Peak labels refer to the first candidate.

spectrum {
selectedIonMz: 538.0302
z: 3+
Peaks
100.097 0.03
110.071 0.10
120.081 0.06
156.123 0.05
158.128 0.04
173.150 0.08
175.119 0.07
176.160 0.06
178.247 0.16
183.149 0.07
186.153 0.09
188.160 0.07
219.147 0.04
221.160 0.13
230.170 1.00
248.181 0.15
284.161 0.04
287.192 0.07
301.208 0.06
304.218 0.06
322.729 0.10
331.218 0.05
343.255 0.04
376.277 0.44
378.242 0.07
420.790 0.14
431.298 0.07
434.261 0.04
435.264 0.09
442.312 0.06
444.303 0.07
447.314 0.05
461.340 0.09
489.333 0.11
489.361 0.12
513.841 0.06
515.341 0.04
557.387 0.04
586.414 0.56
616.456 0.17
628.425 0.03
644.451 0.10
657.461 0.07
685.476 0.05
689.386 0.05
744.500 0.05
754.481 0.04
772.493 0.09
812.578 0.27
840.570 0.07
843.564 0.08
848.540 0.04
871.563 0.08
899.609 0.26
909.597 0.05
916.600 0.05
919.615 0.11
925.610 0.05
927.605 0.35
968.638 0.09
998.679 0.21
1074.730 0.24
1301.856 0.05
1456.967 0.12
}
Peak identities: 376.277 [y(1)+ +K(+229.16)], 489.361 [y(2)+ +L], 586.414 [y(3)+ +P], 685.476 [y(4)+ +V], 968.638 [y(7)+ +PVS], 287.192 [b(1)+ +(+229.16)-G], 644.451 [b(2)+ +K(+229.16)], 322.729 [b(2)++], 840.570 [b(4)+ +PV], 420.790 [b(4)++], 927.605 [b(5)+ +S], 513.841 [b(6)++ +V], 909.597 [b(5)-H2O+], 616.456 [a(2)+], 812.578 [a(4)+], 899.609 [a(5)+], 284.161 [int. PVS], 230.170 [whole tag]
Likeliest peptide: (+229.16)-GK(+229.16)PVSVPLK(+229.16)
Match probability: 99%
PTMs: a TMT 6/10/11-plex tag on the N-terminus, a TMT 6/10/11-plex tag on K2 and a TMT 6/10/11-plex tag on K9
Calculated mass: 1611.0692 Da
Mass error: -0.3 ppm
Backbone bonds with an ion: 7 of 8
Source protein: Hydroxyacid-oxoacid transhydrogenase, mitochondrial (ADHFE1, Q8IWW8)
Taxon: Homo sapiens
Observed mass: 1611.069 Da
Order taken from the database: P3-V4

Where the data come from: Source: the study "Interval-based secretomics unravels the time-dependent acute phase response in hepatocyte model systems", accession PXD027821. The sample originates from Homo sapiens. Recorded for this sample: material: secretome (cell culture supernatant). The digesting enzyme was trypsin. Measured on Q Exactive.